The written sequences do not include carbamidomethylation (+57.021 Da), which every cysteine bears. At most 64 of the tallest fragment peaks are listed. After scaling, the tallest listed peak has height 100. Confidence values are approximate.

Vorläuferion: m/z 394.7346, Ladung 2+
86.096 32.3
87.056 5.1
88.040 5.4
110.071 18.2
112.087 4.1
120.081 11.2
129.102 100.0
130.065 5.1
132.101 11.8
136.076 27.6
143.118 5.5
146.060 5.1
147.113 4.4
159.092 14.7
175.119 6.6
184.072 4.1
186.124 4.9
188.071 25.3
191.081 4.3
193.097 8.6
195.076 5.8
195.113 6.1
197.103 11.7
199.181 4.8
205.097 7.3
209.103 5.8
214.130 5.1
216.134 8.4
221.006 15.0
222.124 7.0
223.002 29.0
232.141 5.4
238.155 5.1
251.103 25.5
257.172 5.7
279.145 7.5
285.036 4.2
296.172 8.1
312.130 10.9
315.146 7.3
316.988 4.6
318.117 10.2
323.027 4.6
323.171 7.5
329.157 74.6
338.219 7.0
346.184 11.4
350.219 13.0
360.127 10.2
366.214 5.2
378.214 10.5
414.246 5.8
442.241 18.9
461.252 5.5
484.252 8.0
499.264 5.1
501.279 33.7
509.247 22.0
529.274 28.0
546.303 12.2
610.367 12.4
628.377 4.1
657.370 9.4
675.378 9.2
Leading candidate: RGDLSKL [likely, 75%]; else RDGLSKI [unlikely, 20%]
The evidence is split between these peptides.
Precursor neutral mass: 787.455 Da
Fragment annotation under the best match:
ion	m/z
y1 +L	132.101
b2 +RG	214.130
b3 +D	329.157
b4 +L	442.241
b5 +S	529.274
b6 +K	657.370
b2-NH3	197.103
b3-NH3	312.130
a4	414.246
a5	501.279
Imm-L/I	86.096
Imm-D	88.040
Imm-R-NH3	112.087

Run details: Sample species: Caenorhabditis elegans. Conditions of this sample: strain: syp-4::ha(ie29); gfp::cosa-1(meIs8); genotype: HA-tagged SYP-4, GFP-tagged COSA-1; material: meiotic nuclei from germline; time: young adult (48 hours after L1); medium: peptone-enriched nematode growth medium with E. coli OP50; treatment: bait: anti-HA antibody (SYP-4::HA); extract: anti-HA immunoprecipitation, in-gel digestion. Protein digestion was performed with chymotrypsin.